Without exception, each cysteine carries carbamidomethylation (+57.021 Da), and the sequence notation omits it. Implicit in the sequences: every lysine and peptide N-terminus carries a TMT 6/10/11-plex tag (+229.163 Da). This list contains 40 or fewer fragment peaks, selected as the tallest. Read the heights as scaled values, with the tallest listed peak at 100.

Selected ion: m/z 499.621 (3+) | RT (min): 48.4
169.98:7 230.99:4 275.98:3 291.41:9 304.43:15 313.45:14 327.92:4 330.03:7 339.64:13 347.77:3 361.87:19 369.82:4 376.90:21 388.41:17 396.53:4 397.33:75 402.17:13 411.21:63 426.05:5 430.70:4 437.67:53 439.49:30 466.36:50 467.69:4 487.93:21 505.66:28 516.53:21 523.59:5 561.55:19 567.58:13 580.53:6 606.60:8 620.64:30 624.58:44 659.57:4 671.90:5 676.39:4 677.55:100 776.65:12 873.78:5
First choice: VHTGPVGDEK
Chance of being right: 0.99
Mods: only the fixed ones | Theoretical neutral mass: 1495.8400 Da | Share of listed intensity explained: 62% | Bond coverage: 8 of 9 | Source protein: Nascent polypeptide-associated complex subunit beta (PAPYR_10044, A0ABQ8U6W8) | Position in protein: 34-43 | Organism: Paratrimastix pyriformis | Neutral mass: 1495.841 Da | Order not fixed by the main ion series: V1-H2
Peak labels:
169.98 7 ?
230.99 4 ?
275.98 3 ?
291.41 9 ?
304.43 15 ?
313.45 14 ?
327.92 4 ?
330.03 7 ?
339.64 13 y4^2
347.77 3 ?
361.87 19 ?
369.82 4 ?
376.90 21 ?
388.41 17 ?
396.53 4 ?
397.33 75 ?
402.17 13 b6-18^2
411.21 63 b6^2
426.05 5 ?
430.70 4 ?
437.67 53 y6^2
439.49 30 b7^2
466.36 50 ?
467.69 4 ?
487.93 21 b8-18^2
505.66 28 y2
516.53 21 y8^2
523.59 5 ?
561.55 19 b9^2
567.58 13 b3
580.53 6 ?
606.60 8 b4-18
620.64 30 y3
624.58 44 b4
659.57 4 y4-18
671.90 5 ?
676.39 4 ?
677.55 100 y4
776.65 12 y5
873.78 5 y6

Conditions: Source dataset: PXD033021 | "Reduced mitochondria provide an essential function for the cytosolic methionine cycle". The sample analysed here came from Paratrimastix pyriformis. Sample conditions: material: cells; tmt channels: differential centrifugation subcellular fractions (LOPIT). Enzymatic digestion was performed using trypsin. Measured on Orbitrap Fusion (CID). Low-resolution MS/MS; allow 0.5 m/z on fragment masses.